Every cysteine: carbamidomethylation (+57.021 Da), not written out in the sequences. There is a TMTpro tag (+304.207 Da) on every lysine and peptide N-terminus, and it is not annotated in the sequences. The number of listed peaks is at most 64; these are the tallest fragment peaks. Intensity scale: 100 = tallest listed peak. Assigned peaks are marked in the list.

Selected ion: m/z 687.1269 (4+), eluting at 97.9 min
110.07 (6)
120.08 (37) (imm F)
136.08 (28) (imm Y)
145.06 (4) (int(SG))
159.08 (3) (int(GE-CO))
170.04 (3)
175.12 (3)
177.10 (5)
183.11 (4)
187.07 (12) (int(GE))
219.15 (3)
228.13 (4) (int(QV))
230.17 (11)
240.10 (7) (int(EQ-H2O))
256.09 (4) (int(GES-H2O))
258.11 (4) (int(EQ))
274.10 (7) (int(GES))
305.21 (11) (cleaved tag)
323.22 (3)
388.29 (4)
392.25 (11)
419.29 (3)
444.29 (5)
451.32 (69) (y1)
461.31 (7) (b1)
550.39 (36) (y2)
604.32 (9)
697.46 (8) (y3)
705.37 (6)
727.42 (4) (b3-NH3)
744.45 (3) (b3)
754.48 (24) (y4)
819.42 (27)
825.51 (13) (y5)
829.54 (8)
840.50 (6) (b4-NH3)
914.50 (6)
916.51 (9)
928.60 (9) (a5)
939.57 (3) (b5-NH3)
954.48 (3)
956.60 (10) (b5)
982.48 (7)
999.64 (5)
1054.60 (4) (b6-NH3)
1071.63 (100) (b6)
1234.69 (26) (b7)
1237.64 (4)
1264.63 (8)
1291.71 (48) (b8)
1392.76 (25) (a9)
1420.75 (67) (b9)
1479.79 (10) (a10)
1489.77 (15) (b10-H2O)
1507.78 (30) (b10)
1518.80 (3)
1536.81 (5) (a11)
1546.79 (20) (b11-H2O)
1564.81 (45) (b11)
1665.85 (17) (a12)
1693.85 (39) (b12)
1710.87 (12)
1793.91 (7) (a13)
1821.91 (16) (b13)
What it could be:
1) RPWLVDYGESGEQVAGFVK - almost certain, 99%
Modified residues: only the fixed ones | Theoretical neutral mass: 2744.4783 Da | Mass error: +0.1 ppm | Explained intensity: 82% | Bond coverage: 16 of 18 | Organism: Mus musculus | Residues whose order the peaks leave open: P2-W3, L4-V5

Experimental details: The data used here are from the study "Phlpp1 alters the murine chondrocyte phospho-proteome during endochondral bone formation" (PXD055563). The sample was sourced from Mus musculus. The peptides result from digestion with trypsin. MS/MS acquired on Orbitrap Fusion Lumos.